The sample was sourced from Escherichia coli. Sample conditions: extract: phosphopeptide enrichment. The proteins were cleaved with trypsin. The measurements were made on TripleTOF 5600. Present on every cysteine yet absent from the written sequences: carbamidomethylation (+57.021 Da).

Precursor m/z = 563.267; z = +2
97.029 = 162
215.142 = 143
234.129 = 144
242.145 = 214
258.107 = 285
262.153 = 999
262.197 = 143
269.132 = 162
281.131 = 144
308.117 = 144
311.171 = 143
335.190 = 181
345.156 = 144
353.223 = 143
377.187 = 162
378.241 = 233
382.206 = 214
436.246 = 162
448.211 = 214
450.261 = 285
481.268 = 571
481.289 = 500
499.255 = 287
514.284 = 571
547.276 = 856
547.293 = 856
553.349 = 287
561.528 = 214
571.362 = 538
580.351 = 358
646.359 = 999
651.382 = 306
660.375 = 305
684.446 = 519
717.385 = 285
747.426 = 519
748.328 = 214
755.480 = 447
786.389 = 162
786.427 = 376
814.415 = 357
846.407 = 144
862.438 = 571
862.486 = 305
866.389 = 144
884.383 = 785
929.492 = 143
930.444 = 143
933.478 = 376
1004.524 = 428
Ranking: {"GALS[Phospho]AVVADSR": "99%"}
Modifications: phosphorylation on S4
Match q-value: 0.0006
From protein: Large ribosomal subunit protein uL10 (rplJ, P0A7J5)
Protein positions: 21-31
Species: Escherichia coli
Measured neutral mass: 1124.519 Da
Annotated peaks:
262.15 y2
646.36 y6
547.28 y5
884.38 y8
481.27 b6-H3PO4
514.28 precursor-H3PO4++
580.35 b7-H3PO4
651.38 b8-H3PO4
717.39 y7
242.15 b3
382.21 b5-H3PO4
448.21 y4
866.39 y8-H2O
311.17 b4-H3PO4